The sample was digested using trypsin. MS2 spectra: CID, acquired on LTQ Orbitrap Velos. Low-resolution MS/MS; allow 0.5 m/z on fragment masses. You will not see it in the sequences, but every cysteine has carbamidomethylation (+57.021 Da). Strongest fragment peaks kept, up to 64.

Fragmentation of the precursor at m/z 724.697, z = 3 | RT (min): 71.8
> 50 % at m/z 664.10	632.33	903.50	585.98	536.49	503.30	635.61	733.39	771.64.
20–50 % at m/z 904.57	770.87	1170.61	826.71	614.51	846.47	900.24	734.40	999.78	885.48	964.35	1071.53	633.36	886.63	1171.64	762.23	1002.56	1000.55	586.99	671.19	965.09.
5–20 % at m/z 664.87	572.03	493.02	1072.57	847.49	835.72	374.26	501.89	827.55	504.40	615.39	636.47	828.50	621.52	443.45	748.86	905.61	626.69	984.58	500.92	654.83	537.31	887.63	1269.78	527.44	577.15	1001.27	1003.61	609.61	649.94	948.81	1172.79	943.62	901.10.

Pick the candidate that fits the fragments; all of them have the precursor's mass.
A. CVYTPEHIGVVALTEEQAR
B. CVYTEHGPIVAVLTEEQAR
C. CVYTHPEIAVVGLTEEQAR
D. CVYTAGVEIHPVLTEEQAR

C, sequence CVYTHPEIAVVGLTEEQAR. Tally of matched b and y ions: 17 for A, 13 for B, 25 for C and 12 for D.

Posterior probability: 99%
Fragment ions:
374.26 → y3
500.92 → b8 2+
501.89 → y9 2+
503.30 → y4
504.40 → y4 isotope
527.44 → b9-H2O 2+
536.49 → b9 2+
585.98 → b10 2+
632.33 → y5
633.36 → y5 isotope
635.61 → b11 2+
654.83 → b12-H2O 2+
664.10 → b12 2+
733.39 → y6
734.40 → y6 isotope
770.87 → b14 2+
835.72 → b15 2+
846.47 → y7
847.49 → y7 isotope
900.24 → b16 2+
903.50 → y8
904.57 → y8 isotope
984.58 → y9-H2O
999.78 → b18 2+
1002.56 → y9
1003.61 → y9 isotope
1071.53 → b9
1072.57 → b9 isotope
1170.61 → b10
1171.64 → b10 isotope
1269.78 → b11